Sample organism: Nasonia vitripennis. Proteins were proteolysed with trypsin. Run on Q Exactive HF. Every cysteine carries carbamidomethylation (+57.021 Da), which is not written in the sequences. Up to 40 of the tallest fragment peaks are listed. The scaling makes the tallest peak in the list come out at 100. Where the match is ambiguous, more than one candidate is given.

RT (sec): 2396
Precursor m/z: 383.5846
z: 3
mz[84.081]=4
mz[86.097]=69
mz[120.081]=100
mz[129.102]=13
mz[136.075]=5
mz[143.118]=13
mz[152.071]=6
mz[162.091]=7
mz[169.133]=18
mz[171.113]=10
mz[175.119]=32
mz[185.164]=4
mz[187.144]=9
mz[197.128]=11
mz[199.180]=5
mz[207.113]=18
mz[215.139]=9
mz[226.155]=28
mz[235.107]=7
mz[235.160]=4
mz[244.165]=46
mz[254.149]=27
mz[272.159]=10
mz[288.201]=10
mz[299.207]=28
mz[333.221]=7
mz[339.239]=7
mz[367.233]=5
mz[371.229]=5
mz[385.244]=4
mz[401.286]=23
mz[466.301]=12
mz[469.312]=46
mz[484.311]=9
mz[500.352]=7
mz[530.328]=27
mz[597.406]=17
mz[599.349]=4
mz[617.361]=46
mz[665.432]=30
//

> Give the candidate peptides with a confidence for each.
LGTIVPVPKPK (99%)

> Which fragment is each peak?
84.081 → Imm-K-NH3
86.097 → Imm-L/I
129.102 → y(1)-H2O
143.118 → a(2)
171.113 → b(2)
226.155 → y(2)-H2O
235.160 → y(4)++
244.165 → y(2)
254.149 → b(3)-H2O
272.159 → b(3)
333.221 → y(6)++
367.233 → b(4)-H2O
371.229 → internal GTIV
385.244 → b(4)
466.301 → b(5)-H2O
469.312 → y(4)
484.311 → b(5)
665.432 → y(6)